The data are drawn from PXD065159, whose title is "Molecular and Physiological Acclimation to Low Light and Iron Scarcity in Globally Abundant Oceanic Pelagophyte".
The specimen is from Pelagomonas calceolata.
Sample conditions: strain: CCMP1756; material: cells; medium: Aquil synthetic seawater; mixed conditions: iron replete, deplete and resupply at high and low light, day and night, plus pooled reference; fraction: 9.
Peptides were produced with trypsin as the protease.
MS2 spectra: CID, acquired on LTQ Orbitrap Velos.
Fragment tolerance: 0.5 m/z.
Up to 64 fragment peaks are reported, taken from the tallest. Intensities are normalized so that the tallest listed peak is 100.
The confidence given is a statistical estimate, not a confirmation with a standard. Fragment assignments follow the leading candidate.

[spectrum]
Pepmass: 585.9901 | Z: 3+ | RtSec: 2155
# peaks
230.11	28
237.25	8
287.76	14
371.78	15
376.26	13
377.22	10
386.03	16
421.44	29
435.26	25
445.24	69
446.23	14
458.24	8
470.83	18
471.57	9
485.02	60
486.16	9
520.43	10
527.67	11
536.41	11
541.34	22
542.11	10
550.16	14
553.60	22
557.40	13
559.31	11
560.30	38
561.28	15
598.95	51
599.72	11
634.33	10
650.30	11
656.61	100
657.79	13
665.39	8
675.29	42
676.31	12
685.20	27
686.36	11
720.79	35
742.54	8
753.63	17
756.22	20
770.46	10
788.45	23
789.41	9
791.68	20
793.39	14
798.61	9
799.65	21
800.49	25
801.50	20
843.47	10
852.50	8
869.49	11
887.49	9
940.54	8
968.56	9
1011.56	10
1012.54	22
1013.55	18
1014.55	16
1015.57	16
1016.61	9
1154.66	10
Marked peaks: 445.24 (y5), 560.30 (y6 +D), 675.29 (y7 +D), 788.45 (y8 +L), 887.49 (y9 +V), 1154.66 (y12 +PAV), 237.25 (b2++ +(tmt)-SR), 770.46 (b5 +EPA), 869.49 (b6 +V), 968.56 (b7 +V), 485.02 (b7++), 541.34 (b8++ +L), 598.95 (b9++ +D), 656.61 (b10++ +D), 685.20 (b11++ +G), 756.22 (b13++ +AA), 791.68 (b14++ +A), 852.50 (b6-NH3), 742.54 (a5), 940.54 (a7), 435.26 (b6++ or y9-H2O++), 720.79 (b12++ or y14++), 446.23 (y5 isotope), 561.28 (y6 isotope), 676.31 (y7 isotope), 789.41 (y8 isotope)
Suggested sequence: (tmt)-SREPAVVLDDGAAAR
Conf.: almost certain, 99%
Modifications: a TMT 6/10/11-plex tag on the N-terminus; Monoisotopic mass: 1754.9478 Da; Cleavages seen: 11 of 14; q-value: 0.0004; Neutral mass: 1754.948 Da